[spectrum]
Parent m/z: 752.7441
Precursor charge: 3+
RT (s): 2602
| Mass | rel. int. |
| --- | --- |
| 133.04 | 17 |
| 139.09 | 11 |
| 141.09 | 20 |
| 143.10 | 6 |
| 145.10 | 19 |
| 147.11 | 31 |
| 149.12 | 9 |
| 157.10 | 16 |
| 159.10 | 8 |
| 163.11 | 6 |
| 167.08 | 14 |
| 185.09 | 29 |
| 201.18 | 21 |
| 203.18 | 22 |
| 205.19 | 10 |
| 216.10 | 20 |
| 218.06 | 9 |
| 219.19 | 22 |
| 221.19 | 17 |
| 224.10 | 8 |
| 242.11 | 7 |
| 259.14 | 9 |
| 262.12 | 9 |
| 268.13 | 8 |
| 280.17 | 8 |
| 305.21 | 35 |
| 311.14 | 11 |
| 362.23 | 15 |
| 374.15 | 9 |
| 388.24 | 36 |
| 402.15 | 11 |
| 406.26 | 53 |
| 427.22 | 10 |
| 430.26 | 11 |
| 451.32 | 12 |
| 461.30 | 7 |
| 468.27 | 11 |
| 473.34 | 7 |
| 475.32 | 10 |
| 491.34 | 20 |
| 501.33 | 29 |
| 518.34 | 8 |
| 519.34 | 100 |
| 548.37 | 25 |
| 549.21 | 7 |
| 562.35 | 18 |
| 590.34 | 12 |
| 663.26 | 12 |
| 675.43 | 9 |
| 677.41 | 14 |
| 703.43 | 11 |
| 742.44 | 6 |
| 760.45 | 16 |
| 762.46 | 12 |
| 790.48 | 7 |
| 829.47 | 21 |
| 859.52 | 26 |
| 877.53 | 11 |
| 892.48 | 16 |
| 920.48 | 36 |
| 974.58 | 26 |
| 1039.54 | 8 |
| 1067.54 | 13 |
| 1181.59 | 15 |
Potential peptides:
* [+304.2054]-TLPSGC[+57.0215]FNTPSIEK[+304.2054]P	99%
Formula: C86[13C]14H162N24[15N]2O30S
Intensity explained: 48%
Bonds covered: 12 of 14
Marked peaks:
- 133.04: imm. C(cam)
- 224.10: int(PSG-H2O)
- 242.11: int(PSG)
- 402.15: int(PSGC[+57.0215])
- 406.26: b1
- 427.22: int(PSIE)
- 430.26: y5-H2O 2+
- 491.34: a2
- 501.33: b2-H2O
- 519.34: b2
- 548.37: y2
- 549.21: int(PSGC[+57.0215]F)
- 675.43: a4
- 677.41: y3
- 703.43: b4
- 742.44: b5-H2O
- 760.45: b5
- 762.46: int(SIEK[+304.2054])
- 790.48: y4
- 859.52: y5-H2O
- 877.53: y5
- 892.48: a6
- 920.48: b6
- 974.58: y6
- 1067.54: b7
- 1181.59: b8

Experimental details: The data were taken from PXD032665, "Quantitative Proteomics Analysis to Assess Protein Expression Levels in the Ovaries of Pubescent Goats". Taxonomy: Capra hircus. Sample conditions: strain: Anhui white goat; material: ovary; itraq mix: prepubertal and pubertal ovaries. The proteins underwent trypsin digestion. The experiment used Q Exactive HF as its mass spectrometer.